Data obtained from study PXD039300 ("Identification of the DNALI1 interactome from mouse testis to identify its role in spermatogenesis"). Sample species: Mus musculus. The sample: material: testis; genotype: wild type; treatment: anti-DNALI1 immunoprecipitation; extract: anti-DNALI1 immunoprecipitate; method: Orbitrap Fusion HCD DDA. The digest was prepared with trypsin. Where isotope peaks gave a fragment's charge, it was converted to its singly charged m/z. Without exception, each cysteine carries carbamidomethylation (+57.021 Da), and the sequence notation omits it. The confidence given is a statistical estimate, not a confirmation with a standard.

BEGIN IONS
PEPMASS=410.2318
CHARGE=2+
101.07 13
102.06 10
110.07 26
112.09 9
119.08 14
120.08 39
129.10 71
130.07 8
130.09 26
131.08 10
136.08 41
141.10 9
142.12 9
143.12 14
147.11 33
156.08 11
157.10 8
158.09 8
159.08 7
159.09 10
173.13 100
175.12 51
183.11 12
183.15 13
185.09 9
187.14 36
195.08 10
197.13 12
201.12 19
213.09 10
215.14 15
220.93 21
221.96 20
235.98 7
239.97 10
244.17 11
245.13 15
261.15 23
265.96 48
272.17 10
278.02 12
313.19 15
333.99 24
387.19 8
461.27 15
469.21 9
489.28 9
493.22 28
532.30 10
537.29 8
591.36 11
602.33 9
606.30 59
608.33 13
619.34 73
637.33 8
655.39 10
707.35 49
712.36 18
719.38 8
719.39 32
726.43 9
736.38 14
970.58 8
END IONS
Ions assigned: 147.11 y1 +K, 261.15 y3 +GG, 461.27 y5 +SL, 532.30 y6 +A, 619.34 y7 +S, 201.12 b2 +SL, 129.10 y1-H2O, 130.09 y1-NH3, 183.11 b2-H2O, 173.13 a2
Call: SLSASLGGK [near certain, 99%]
Modifications: none
Elemental formula: C34H62N10O13
Theoretical neutral mass: 818.4498 Da
Error: -0.9 ppm
Matched intensity: 30%
Cleavages seen: 5 of 8
Stretches of unproven order: S1-L2, S5-L6